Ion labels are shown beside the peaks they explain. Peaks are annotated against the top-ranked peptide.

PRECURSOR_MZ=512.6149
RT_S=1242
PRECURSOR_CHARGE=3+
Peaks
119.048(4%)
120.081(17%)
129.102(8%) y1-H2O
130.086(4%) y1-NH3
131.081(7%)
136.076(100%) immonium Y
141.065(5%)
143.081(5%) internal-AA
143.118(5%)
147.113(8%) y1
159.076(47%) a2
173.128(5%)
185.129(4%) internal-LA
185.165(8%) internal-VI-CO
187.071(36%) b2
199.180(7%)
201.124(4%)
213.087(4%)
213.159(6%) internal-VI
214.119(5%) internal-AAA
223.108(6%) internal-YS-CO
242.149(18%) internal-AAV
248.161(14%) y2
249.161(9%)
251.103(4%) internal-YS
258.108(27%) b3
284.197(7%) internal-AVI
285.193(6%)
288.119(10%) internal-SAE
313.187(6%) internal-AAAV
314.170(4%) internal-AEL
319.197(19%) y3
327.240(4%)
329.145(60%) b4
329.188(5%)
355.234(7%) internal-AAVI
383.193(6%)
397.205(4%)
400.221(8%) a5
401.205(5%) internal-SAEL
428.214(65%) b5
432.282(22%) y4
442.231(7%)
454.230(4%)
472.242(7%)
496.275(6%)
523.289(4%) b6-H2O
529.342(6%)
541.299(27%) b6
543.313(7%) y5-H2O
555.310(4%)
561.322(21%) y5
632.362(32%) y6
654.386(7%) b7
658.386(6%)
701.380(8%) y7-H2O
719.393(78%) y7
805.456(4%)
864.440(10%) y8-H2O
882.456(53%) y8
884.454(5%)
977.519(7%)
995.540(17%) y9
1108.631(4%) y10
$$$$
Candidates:
- DAAAVILYSAELATK (confidence 0.99)
PTMs: none | Chemical formula: C69H114N16O23 | Precursor error: -0.9 ppm | Share of listed intensity explained: 84% | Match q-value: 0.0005 | Order taken from the database: D1-A2

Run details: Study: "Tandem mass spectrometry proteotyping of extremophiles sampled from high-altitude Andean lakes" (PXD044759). Environmental isolates cultivated from high-altitude Andean lakes were identified by tandem mass spectrometry proteotyping and compared with 16S rRNA gene sequencing. This dataset holds the shotgun proteome of isolate SS13, a potential new genus related to Chromatiaceae/Alteromonadaceae, searched against a Rheinheimera pan-proteome and its own genome-derived database. Sample conditions: organism: unclassified Chromatiaceae bacterium; strain: isolate SS13; material: cells. The sample was digested using trypsin. Analysis was carried out on Q Exactive HF.